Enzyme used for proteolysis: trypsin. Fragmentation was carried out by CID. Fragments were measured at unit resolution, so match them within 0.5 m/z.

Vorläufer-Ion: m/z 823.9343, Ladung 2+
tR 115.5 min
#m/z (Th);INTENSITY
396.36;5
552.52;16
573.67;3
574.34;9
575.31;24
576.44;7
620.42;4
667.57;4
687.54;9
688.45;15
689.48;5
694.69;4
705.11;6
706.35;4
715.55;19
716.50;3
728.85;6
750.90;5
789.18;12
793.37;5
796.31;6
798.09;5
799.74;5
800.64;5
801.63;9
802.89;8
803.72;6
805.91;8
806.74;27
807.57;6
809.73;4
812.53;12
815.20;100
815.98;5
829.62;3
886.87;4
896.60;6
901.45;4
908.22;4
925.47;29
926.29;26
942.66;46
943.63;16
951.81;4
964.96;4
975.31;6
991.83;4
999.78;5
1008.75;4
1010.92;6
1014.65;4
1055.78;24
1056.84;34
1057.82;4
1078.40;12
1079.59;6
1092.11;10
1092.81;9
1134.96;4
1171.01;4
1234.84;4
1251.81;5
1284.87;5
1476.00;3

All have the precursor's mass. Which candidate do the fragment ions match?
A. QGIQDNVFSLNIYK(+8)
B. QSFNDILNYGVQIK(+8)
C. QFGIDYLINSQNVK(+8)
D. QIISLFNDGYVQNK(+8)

It's B: QSFNDILNYGVQIK(+8). Series b and y, matched ions: 1 for A, 10 for B, 0 for C and 3 for D.

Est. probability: 99%
Peak labels: 396.36 y3, 552.52 y5, 574.34 b5-H2O, 575.31 b5-NH3, 576.44 b5-NH3 M+1, 687.54 b6-H2O, 688.45 b6-NH3, 689.48 b6-NH3 M+1, 715.55 y6, 801.63 b7-NH3, 812.53 y7-NH3, 815.20 p-H2O(2+), 829.62 y7, 942.66 y8, 943.63 y8 M+1, 1055.78 y9, 1251.81 b11, 1284.87 y11